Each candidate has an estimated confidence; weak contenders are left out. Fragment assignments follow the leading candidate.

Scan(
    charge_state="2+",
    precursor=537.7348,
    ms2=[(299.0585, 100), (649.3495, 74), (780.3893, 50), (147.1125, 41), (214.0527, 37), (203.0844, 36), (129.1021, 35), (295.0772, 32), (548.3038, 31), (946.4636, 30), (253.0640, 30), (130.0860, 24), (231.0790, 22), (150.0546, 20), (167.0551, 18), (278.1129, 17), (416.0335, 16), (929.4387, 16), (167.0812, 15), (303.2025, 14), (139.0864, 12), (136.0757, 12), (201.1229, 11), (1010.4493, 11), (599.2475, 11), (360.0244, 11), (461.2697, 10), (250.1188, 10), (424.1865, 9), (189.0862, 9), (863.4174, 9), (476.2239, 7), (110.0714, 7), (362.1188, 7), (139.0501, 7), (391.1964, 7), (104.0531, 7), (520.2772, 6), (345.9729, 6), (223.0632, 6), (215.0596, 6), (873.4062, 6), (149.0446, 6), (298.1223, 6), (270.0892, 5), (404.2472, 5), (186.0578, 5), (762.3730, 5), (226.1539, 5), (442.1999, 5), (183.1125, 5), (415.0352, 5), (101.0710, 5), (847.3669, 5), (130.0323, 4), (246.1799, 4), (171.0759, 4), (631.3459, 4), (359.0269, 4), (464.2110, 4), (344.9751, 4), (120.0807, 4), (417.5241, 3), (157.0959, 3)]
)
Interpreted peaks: M immonium = 104.05 | y1-H2O = 129.10 | y1-NH3 = 130.09 | y1 = 147.11 | b2-CH4SO = 231.08 | y2 = 246.18 | b2 = 295.08 | y3 = 303.20 | b3-CH4SO = 362.12 | y4 = 404.25 | y5 = 461.27 | y9++ = 464.21 | y6 = 548.30 | y7-H2O = 631.35 | y7 = 649.35 | y8-H2O = 762.37 | y8 = 780.39
Candidate: M[Oxidation]M[Oxidation]MTSGTGVK, 99%
Mods: oxidation on M1 and oxidation on M2
Precursor mass error: -0.5 ppm
Explained intensity: 39%
Cleavages seen: 9 of 9
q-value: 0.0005
From protein: ADP/ATP translocase (DASC09_022960, A0AAV5QJW1)
Residues: 238-247
Neutral mass: 1073.455 Da

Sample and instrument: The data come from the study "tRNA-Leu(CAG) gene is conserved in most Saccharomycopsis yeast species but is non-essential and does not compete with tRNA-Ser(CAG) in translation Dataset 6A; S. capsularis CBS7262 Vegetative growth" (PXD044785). Species of origin: Saccharomycopsis capsularis. The peptides come from proteins digested with trypsin. Mass spectrometer: Q Exactive. The peak lists were processed by MaxQuant, which moves fragments of known charge to their 1+ m/z.